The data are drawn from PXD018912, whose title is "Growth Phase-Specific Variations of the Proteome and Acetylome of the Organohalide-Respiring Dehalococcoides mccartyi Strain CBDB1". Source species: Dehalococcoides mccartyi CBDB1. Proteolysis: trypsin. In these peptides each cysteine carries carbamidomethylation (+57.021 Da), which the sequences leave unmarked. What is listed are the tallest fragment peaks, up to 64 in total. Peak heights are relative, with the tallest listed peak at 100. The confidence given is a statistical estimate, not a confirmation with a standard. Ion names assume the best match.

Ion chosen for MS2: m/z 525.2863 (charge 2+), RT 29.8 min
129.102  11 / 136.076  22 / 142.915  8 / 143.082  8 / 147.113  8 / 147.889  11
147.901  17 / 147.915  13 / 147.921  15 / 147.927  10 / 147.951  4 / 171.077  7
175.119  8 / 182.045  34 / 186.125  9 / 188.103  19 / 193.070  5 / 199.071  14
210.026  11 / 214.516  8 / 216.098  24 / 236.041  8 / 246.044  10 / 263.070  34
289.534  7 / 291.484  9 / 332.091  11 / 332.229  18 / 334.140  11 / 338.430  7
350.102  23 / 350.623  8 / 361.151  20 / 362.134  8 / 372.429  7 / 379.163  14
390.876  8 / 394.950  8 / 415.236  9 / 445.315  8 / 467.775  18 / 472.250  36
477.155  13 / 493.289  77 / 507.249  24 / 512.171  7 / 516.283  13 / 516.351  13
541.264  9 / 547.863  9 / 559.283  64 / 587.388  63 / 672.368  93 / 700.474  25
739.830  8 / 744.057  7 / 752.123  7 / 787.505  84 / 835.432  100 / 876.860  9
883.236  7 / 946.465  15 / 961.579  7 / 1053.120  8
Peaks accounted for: 147.113: y1 +K, 332.229: y3 +GK, 445.315: y4 +L, 516.351: y5 +A, 587.388: y6 +A, 700.474: y7 +L, 787.505: y8 +S, 467.775: y9 2+ +M(+15.99), 263.070: b2 +DM(+15.99), 350.102: b3 +S, 129.102: y1-H2O, 199.071: b2-CH4SO, 332.091: b3-H2O, 541.264: b6-CH4SO, 493.289: precursor-CH4SO 2+, 516.283: precursor-H2O 2+
Putative peptide: DM(+15.99)SLAALGKK - 0.99
Modifications: oxidation on M2; Elemental formula: C44H80N12O15S; Explained intensity: 36%; Bond coverage: 8 of 9; Protein match: Adenosylhomocysteinase (ahcY, A0A916NUJ9); Taxon: Dehalococcoides mccartyi; Order not fixed by the main ion series: G8-K9